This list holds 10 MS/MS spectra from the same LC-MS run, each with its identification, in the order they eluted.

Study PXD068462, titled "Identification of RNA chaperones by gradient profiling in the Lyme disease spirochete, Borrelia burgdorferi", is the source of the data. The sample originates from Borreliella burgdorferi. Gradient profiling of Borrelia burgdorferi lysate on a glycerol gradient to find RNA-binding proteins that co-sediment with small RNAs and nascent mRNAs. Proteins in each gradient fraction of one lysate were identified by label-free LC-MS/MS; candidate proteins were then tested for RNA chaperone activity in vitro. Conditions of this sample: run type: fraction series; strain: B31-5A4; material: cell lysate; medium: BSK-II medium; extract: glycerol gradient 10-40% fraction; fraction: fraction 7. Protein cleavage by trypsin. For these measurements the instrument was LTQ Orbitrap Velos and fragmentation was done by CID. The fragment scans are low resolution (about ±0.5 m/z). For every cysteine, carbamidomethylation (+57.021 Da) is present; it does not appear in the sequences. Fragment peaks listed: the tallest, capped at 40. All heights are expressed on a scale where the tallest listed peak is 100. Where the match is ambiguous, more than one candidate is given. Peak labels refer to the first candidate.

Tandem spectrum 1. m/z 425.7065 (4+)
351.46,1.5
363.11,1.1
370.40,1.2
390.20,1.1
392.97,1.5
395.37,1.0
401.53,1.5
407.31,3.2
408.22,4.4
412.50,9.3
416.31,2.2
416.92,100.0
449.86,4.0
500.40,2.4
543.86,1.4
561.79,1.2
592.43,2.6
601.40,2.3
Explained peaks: 449.86: y7^2 | 500.40: y8^2 | 601.40: y10^2 | 592.43: y10-18^2
Shortlist:
1) KQIEDSTSEYDKEK (90%)
Calculated monoisotopic mass: 1698.7948 Da
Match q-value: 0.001
Order not fixed by the main ion series: K1-E4, D5-S6, S8-K14

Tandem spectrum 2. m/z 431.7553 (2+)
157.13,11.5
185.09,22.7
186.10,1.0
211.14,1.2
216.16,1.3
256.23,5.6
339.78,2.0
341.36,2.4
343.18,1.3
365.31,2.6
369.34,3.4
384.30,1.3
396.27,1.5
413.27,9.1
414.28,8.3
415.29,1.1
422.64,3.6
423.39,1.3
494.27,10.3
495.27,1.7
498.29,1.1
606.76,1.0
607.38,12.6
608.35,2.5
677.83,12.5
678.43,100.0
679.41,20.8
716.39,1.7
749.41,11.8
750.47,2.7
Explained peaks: 365.31: y3 | 494.27: y4 | 607.38: y5 | 678.43: y6 | 749.41: y7 | 185.09: b2 | 256.23: b3 | 369.34: b4 | 498.29: b5 | 716.39: b7 | 157.13: a2 | 341.36: a4 | 422.64: prec-18^2 | 495.27: y4+i | 608.35: y5+i | 679.41: y6+i | 750.47: y7+i
Shortlist:
1) LAALEFAK (99%)
Calculated monoisotopic mass: 861.4960 Da
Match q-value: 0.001
Order not fixed by the main ion series: F6-A7

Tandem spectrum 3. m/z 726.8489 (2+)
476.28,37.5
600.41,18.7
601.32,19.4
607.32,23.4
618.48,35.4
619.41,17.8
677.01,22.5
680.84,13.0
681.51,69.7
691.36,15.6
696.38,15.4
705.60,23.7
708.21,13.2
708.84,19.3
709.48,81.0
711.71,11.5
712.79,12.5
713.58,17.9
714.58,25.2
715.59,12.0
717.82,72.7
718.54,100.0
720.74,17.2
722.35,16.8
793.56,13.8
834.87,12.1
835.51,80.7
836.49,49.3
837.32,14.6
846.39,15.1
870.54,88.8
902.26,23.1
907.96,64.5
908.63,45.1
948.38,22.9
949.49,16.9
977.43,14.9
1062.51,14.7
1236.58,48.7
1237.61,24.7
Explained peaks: 476.28: y4 | 607.32: y5 | 722.35: y6 | 835.51: y7 | 948.38: y8 | 1062.51: y9 | 1236.58: y11 | 846.39: b8 | 977.43: b9 | 600.41: b6-18 | 601.32: b6-17 | 618.48: b6 or y11^2 | 717.82: prec-18^2 | 836.49: y7+i | 949.49: y8+i | 1237.61: y11+i
Shortlist:
1) SESSNLLDMSIEK (99%)
Calculated monoisotopic mass: 1451.6814 Da
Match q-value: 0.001
Order not fixed by the main ion series: S1-E2, S10-K13

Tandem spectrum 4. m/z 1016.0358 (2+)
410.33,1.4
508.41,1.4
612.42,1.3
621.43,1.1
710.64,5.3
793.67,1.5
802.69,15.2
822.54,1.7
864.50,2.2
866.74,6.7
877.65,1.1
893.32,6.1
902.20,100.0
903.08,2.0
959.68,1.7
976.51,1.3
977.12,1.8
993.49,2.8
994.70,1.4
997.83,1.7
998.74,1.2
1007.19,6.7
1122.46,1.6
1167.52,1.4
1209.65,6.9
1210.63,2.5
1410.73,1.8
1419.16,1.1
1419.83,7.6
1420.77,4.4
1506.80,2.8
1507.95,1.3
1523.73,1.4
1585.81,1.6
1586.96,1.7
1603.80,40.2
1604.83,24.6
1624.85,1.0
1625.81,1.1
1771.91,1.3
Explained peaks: 621.43: y5 | 864.50: y7 | 993.49: y8 | 1209.65: y10 | 1419.83: y12 | 710.64: y12^2 | 1603.80: y14 | 802.69: y14^2 | 866.74: y15^2 | 902.20: y16^2 | 822.54: b8 | 1410.73: b13 | 1624.85: b15 | 1771.91: b16 | 1585.81: y14-18 | 1007.19: prec-18^2 | 1210.63: y10+i | 1420.77: y12+i | 1586.96: y14-18+i | 1604.83: y14+i | 1625.81: b15+i
Shortlist:
1) LDAKPSPISEENELTFIK (99%)
Calculated monoisotopic mass: 2030.0572 Da
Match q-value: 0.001
Order not fixed by the main ion series: L1-D2, P5-S6, P7-I8, S9-E10, N12-E13, L14-T15, I17-K18

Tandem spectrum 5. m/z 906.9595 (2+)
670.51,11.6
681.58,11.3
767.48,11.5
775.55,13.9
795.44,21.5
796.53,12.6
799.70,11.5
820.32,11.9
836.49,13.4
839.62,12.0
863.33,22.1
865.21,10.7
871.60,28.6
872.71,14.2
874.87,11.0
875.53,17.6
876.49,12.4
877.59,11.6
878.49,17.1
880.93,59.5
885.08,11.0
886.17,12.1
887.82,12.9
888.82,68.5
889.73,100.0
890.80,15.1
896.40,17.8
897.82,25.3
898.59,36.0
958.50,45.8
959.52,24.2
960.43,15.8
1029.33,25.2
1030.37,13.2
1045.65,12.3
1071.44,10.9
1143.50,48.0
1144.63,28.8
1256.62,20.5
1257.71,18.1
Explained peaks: 795.44: y8 | 958.50: y9 | 1143.50: y11 | 1256.62: y12 | 670.51: b6 | 767.48: b7-17 | 897.82: prec-18^2 | 796.53: y8+i | 959.52: y9+i | 1144.63: y11+i | 1257.71: y12+i
Shortlist:
1) LSNELLNAYNSTGAAFK (90%)
Calculated monoisotopic mass: 1811.9054 Da
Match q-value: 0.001
Order not fixed by the main ion series: L1-L5, N7-A8, N10-K17

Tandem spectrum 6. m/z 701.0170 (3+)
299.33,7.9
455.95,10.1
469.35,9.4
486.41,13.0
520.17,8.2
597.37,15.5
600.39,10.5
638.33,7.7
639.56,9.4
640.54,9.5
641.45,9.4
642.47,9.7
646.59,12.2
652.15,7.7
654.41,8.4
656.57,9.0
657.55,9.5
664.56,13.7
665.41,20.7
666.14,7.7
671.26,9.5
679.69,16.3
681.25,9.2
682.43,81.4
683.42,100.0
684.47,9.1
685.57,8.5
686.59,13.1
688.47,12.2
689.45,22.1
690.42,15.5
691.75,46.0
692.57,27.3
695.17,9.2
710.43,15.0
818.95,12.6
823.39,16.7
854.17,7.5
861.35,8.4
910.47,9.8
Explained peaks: 469.35: y3 | 597.37: y4 | 299.33: y4^2 | 710.43: y5 | 823.39: y6 | 910.47: y7 | 455.95: y7^2 | 671.26: b7 | 695.17: prec-18^3
Shortlist:
1) AIRTGGDEFDESIIKYMR (90%)
Calculated monoisotopic mass: 2100.0310 Da
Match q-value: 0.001
Order not fixed by the main ion series: A1-D7, E8-E11, Y16-R18

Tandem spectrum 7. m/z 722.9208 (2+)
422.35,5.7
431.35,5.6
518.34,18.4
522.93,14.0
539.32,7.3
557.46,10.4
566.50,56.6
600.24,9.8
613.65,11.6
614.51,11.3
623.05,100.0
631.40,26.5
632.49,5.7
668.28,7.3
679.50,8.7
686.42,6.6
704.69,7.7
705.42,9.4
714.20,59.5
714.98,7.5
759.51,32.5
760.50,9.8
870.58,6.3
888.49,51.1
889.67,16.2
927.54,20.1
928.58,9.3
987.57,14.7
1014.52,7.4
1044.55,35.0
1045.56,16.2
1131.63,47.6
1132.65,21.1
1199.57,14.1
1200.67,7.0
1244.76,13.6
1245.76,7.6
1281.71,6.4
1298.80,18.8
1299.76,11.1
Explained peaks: 431.35: y4 | 518.34: y5 | 631.40: y6 | 759.51: y7 | 888.49: y8 | 987.57: y9 | 1044.55: y10 | 522.93: y10^2 | 1131.63: y11 | 566.50: y11^2 | 1244.76: y12 | 623.05: y12^2 | 679.50: y13^2 | 686.42: b7 | 927.54: b9 | 1014.52: b10 | 1199.57: b12 | 600.24: b12^2 | 1298.80: b13 | 870.58: y8-18 | 539.32: b6-18 | 668.28: b7-18 | 1281.71: b13-17 | 557.46: b6 or y11-18^2 | 714.20: prec-18^2 | 632.49: y6+i | 760.50: y7+i | 889.67: y8+i | 928.58: b9+i | 1045.56: y10+i | 1132.65: y11+i | 1200.67: b12+i | 1245.76: y12+i | 1299.76: b13+i
Shortlist:
1) SLLSGVEKLSNAVK (99%)
Calculated monoisotopic mass: 1443.8297 Da
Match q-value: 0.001
Order not fixed by the main ion series: N11-A12

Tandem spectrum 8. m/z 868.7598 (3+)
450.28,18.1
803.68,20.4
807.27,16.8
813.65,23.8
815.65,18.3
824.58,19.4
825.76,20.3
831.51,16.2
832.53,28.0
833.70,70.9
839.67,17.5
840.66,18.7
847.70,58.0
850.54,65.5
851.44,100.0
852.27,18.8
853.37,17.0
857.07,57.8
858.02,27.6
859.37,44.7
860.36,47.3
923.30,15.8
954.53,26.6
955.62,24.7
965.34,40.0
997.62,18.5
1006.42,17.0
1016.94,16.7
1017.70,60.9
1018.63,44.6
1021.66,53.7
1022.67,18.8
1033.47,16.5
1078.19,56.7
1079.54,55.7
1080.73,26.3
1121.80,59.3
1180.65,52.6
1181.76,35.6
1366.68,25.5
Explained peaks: 450.28: y4 | 839.67: y7 | 954.53: y8 | 1079.54: y19^2 | 923.30: b8 | 825.76: b15^2 | 965.34: b17^2 | 1021.66: b18^2 | 1078.19: b19^2 | 1121.80: b20^2 | 832.53: y15-18^2
Shortlist:
1) AYIVYQGQVLDEGDVDYIISSEK (90%)
Calculated monoisotopic mass: 2603.2643 Da
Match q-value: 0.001
Order not fixed by the main ion series: A1-V4, Y5-Q8, V9-V15, S21-K23

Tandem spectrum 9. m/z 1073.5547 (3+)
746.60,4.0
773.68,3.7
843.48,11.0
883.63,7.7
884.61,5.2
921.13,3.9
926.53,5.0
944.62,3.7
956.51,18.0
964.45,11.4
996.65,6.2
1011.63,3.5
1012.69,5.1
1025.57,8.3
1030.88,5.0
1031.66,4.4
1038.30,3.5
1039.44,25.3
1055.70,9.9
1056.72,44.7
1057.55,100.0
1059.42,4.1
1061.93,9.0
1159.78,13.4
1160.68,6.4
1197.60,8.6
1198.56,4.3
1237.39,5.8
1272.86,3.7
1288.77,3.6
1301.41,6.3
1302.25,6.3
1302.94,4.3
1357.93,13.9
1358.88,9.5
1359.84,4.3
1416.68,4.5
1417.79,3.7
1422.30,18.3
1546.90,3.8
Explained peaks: 746.60: y6 | 883.63: y7 | 996.65: y8 | 1159.78: y9 | 1272.86: y10 | 1416.68: y12 | 773.68: y13^2 | 1011.63: y18^2 | 843.48: b7 | 1197.60: b10 | 1030.88: b19^2 | 1237.39: b22^2 | 1301.41: b23^2 | 1357.93: b24^2 | 1056.72: a9 | 884.61: y7+i | 1160.68: y9+i | 1198.56: b10+i | 1417.79: y12+i
Shortlist:
1) SLEEPMRQIISNAGFEGSIYIHQIKTEK (90%)
Calculated monoisotopic mass: 3217.6441 Da
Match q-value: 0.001
Order not fixed by the main ion series: S1-R7, Q8-I10, S11-F15, G17-S18, K25-K28

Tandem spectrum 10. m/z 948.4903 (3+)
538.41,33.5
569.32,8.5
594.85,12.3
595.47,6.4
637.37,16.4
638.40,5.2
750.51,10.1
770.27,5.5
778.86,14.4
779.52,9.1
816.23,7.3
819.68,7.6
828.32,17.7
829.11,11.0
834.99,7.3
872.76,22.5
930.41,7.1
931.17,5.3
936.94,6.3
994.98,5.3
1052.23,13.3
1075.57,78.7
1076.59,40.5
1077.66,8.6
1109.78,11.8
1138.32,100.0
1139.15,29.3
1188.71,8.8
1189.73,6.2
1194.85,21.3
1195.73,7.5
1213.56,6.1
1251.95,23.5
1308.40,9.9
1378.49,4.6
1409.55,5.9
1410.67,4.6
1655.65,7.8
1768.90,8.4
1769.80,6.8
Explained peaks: 637.37: y5 | 750.51: y6 | 1075.57: y9 | 538.41: y9^2 | 1188.71: y10 | 594.85: y10^2 | 816.23: y14^2 | 930.41: y16^2 | 994.98: y17^2 | 1052.23: y18^2 | 1109.78: y19^2 | 1138.32: y20^2 | 1194.85: y21^2 | 1251.95: y22^2 | 834.99: y22^3 | 1308.40: y23^2 | 872.76: y23^3 | 569.32: b5 | 1213.56: b11 | 1409.55: b13 | 778.86: b14^2 | 828.32: b15^2 | 1768.90: b16 | 638.40: y5+i | 1076.59: y9+i | 1189.73: y10+i | 1410.67: b13+i | 1769.80: b16+i
Shortlist:
1) VEINIGDNENDPVFVIPDILPHLDR (99%)
Calculated monoisotopic mass: 2842.4501 Da
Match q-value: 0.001
Order not fixed by the main ion series: V1-E2, N10-D11, P12-V13, P17-I19, P21-R25